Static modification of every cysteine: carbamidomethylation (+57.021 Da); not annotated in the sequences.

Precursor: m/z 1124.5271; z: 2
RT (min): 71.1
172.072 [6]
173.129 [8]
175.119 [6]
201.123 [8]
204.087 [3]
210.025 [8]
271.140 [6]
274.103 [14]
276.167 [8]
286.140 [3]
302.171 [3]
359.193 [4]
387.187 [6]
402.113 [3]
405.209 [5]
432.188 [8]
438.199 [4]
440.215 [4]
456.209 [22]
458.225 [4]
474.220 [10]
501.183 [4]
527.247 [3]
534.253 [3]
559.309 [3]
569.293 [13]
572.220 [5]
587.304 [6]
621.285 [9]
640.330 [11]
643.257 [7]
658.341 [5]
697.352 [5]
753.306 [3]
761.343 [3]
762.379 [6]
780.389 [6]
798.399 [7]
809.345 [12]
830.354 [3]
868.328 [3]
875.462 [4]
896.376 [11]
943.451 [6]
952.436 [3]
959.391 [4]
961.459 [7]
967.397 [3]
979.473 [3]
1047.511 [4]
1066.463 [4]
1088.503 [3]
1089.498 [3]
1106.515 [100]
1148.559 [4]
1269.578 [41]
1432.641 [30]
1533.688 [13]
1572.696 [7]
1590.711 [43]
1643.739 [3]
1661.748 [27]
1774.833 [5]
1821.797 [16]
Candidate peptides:
#1 SLTGDLAGTYYPLSGMSEETR, 99%
Formula: C96H150N24O36S; Calculated mass: 2247.0365 Da; Precursor error: +1.4 ppm; Species: Porites lobata; Neutral mass: 2247.040 Da; Termini: one end was not made by the enzyme; Residues the ladder does not order: S1-L2, P12-L13, G15-M16
Peak labels: 175.119 [y1]; 276.167 [y2]; 405.209 [y3]; 534.253 [y4]; 621.285 [y5]; 809.345 [y7]; 896.376 [y8]; 1106.515 [y10]; 1269.578 [y11]; 1432.641 [y12]; 1533.688 [y13]; 1590.711 [y14]; 1661.748 [y15]; 1774.833 [y16]; 201.123 [b2]; 302.171 [b3]; 359.193 [b4]; 474.220 [b5]; 587.304 [b6]; 658.341 [b7]; 979.473 [b10]; 1088.503 [y10-H2O]; 1089.498 [y10-NH3]; 1572.696 [y14-H2O]; 1643.739 [y15-H2O]; 456.209 [b5-H2O]; 569.293 [b6-H2O]; 640.330 [b7-H2O]; 697.352 [b8-H2O]; 798.399 [b9-H2O]; 961.459 [b10-H2O]; 173.129 [a2]; 559.309 [a6]; 274.103 [internal TGD]; 286.140 [internal GDL]; 387.187 [internal LTGD]

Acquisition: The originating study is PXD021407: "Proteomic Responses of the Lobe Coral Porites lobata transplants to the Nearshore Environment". The sample originates from Porites lobata. The sample: material: coral fragment; extract: host S9 post-mitochondrial protein fraction, tryptic digest. Proteolysis: trypsin. Setup: Q Exactive, HCD.